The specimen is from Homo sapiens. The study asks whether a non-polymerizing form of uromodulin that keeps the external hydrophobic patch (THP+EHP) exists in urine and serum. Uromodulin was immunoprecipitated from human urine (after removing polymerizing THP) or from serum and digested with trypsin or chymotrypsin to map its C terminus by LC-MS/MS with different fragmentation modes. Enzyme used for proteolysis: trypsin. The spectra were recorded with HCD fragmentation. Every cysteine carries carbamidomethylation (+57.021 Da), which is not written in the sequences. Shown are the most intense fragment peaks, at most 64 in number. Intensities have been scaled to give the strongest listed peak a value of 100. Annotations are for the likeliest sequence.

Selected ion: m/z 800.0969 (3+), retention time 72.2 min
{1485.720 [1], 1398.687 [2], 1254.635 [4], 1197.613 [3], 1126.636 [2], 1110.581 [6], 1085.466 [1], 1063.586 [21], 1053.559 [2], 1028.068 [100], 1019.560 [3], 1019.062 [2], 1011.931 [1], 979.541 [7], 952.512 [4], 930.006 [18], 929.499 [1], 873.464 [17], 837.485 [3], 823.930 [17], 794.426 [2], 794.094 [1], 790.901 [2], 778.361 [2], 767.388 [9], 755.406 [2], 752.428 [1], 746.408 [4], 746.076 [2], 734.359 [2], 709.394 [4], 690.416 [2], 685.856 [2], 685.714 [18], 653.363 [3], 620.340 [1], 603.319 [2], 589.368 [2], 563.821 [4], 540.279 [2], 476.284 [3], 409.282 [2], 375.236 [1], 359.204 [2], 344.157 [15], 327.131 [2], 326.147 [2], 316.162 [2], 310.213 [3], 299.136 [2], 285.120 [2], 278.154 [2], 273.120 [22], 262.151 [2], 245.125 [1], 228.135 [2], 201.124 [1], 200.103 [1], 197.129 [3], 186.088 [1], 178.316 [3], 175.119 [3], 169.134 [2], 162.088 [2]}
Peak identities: {"y1 +R": 175.12, "y7": 755.41, "y10 +SKR": 1126.64, "y10(2+)": 563.82, "y12(2+) +ED": 685.86, "y13(2+) +Y": 767.39, "y14(2+) +I": 823.93, "y15(2+) +V": 873.46, "y16(2+) +L": 930.01, "y17(2+) +V": 979.54, "y18(2+) +P": 1028.07, "y19(2+) +A": 1063.59, "y19(3+)": 709.39, "b3 +SGQ": 273.12, "b4 +A": 344.16, "b6 +PV": 540.28, "b7 +L": 653.36, "b8 +V": 752.43, "y18-H2O(2+)": 1019.06, "y18-NH3(2+)": 1019.56, "b4-H2O": 326.15, "b4-NH3": 327.13, "b12-H2O": 1254.64, "a3": 245.13, "a4": 316.16, "p-H2O(3+)": 794.09, "p-NH3(3+)": 794.43, "internal PV-CO": 169.13, "internal GQ": 186.09, "internal PV": 197.13, "internal QA": 200.10, "internal PVL": 310.21, "internal PVLV": 409.28}
What it could be:
#1 SGQAPVLVIYEDSKRPSGIPER	99%
Share of listed intensity explained: 77%; Cleavages seen: 11 of 21; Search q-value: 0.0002; From protein: Immunoglobulin lambda variable 3-10 (IGLV3-10, A0A075B6K4); Precursor neutral mass: 2397.269 Da; Order not shown by the fragments: S1-Q3, E11-D12, S13-R15, P16-E21